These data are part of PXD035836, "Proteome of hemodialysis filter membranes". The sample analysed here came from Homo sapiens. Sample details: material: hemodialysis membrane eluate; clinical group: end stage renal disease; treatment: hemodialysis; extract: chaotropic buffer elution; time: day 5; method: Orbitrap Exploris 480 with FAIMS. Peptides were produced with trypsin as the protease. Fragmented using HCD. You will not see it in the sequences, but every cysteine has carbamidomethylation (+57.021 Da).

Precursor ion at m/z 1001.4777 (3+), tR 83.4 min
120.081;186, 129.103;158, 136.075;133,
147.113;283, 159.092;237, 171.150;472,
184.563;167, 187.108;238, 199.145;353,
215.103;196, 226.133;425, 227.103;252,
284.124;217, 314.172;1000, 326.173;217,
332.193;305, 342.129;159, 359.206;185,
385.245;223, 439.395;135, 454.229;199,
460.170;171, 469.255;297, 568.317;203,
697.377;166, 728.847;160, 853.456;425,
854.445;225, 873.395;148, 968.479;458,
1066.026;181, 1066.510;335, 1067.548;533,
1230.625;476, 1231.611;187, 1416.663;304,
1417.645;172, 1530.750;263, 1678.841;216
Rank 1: VVDVSQEDPEVQFNWYVDGVEVHNAK (99%)
Molecular formula: C134H196N34O45
Precursor error: +0.6 ppm
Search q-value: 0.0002
Taxon: Homo sapiens
Observed mass: 3001.411 Da
Fragment annotation: y1 (147.113), y3 (332.193), y4 (469.255), y5 (568.317), y6 (697.377), y8 (853.456), y9 (968.479), y10 (1067.548), y11 (1230.625), y13 (1530.750), y18 2+ (1066.026), b2 (199.145), b3 (314.172), y1-H2O (129.103), a2 (171.150), int VS (187.108), int VD (215.103), int PE (227.103), int PEV (326.173), int EDP (342.129), int PEVQ (454.229), int SQED (460.170), Imm-F (120.081), Imm-Y (136.075), Imm-W (159.092)